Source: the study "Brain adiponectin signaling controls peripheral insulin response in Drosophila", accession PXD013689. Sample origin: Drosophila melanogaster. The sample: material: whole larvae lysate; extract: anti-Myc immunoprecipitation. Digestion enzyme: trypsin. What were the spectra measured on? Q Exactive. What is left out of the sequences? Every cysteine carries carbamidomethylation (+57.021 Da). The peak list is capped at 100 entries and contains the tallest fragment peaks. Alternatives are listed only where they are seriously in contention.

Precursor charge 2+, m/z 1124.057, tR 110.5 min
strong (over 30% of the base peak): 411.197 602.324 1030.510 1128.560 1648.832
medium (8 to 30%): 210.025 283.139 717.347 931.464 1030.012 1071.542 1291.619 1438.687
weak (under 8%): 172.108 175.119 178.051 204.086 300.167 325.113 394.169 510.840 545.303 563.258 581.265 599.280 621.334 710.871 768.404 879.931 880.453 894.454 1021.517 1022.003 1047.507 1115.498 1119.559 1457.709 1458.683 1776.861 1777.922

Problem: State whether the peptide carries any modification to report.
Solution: Yes, report deamidation on N16.

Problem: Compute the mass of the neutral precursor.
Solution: (m/z − 1.00728) × 2 = 2246.099 Da.

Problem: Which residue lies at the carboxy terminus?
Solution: It is arginine (R).

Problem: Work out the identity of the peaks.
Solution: 175.119: y1, 283.139: int. PGQ, 411.197: int. PGQQ, 545.303: y5, 581.265: b6-H2O, 599.280: b6, 602.324: y6, 621.334: int. PGQQPI, 717.347: y7, 879.931: y17-H2O++, 1021.517: y20-NH3++, 1030.012: y20++, 1030.510: y20++ iso1, 1071.542: y11, 1119.559: b10, 1128.560: y12, 1291.619: y13, 1438.687: y14, 1648.832: y16, 1776.861: y17

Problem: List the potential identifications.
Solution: STPGQQPIFYGPSGLN(deam)GPTATR
Confidence in the match: 0.99

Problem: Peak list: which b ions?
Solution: b6 and b10.